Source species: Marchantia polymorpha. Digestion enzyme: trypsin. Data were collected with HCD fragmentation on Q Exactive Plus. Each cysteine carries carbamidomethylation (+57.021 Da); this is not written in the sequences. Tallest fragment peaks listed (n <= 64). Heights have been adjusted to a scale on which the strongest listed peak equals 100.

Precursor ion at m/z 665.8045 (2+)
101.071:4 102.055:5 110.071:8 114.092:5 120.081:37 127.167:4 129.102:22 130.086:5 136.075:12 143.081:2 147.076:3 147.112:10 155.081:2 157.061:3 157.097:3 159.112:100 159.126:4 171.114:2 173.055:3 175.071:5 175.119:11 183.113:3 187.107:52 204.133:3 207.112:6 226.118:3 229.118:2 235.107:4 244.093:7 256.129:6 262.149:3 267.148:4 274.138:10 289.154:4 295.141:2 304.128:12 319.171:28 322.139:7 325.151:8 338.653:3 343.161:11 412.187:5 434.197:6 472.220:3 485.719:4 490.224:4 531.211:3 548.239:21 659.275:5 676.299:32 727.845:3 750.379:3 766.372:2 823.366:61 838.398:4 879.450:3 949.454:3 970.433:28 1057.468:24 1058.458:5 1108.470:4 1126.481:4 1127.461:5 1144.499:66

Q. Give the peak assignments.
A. 101.071 is Q immonium, 120.081 is F immonium, 147.076 is SS-28 internal, 157.061 is SS-18 internal, 159.112 is a2, 173.055 is DG internal, 175.071 is SS internal, 175.119 is y1, 187.107 is b2, 207.112 is SF-28 internal, 235.107 is SF internal, 256.129 is b3-18, 262.149 is y2, 267.148 is FF-28 internal, 274.138 is b3, 295.141 is FF internal, 304.128 is SSF-18 internal, 319.171 is y3, 322.139 is SSF internal, 338.653 is y6^2, 343.161 is b4-18, 412.187 is y7^2, 434.197 is y4, 485.719 is y8^2, 490.224 is b5-18, 531.211 is y5-17, 548.239 is y5, 659.275 is y6-17, 676.299 is y6, 823.366 is y7, 970.433 is y8, 1057.468 is y9, 1126.481 is y10-18, 1127.461 is y10-17, 1144.499 is y10

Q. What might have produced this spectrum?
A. SVSSFFQNDGSR (99%)